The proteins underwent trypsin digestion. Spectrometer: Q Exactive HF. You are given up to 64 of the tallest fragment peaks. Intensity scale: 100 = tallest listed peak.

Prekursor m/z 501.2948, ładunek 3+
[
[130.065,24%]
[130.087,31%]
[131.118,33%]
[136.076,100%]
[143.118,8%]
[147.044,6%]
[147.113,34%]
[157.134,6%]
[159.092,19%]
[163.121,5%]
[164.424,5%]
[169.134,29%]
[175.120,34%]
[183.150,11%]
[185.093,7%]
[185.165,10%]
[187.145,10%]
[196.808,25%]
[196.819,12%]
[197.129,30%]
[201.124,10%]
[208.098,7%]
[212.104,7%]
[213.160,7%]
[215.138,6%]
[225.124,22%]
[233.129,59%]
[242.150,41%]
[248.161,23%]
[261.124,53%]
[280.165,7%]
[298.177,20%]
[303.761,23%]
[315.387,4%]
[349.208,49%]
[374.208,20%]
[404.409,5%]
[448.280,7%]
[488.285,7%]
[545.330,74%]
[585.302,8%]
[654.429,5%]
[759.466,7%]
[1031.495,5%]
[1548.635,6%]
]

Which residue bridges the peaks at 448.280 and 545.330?
The step is 97.050; proline (P) has residue mass 97.053 and matches it.

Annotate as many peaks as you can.
y1 +K: 147.113
y2 +T: 248.161
y3 +T: 349.208
y4 +V: 448.280
y5 +P: 545.330
y7 +TL: 759.466
b2 +LQ: 242.150
y1-NH3: 130.087
b2-NH3: 225.124
PV-CO internal: 169.134
TL-CO internal: 187.145
PV internal: 197.129
VT internal: 201.124
TL internal: 215.138
PY-CO internal: 233.129
PY internal: 261.124
PVT-H2O internal: 280.165
PVT internal: 298.177
PYL internal: 374.208
imm. Y: 136.076

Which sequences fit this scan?
1. LQPYLQTLPVTTK (secure)

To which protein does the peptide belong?
Bactericidal permeability-increasing protein (BPI, A0A3Q2KYS2), residues 213 to 225.

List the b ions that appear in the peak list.
b2.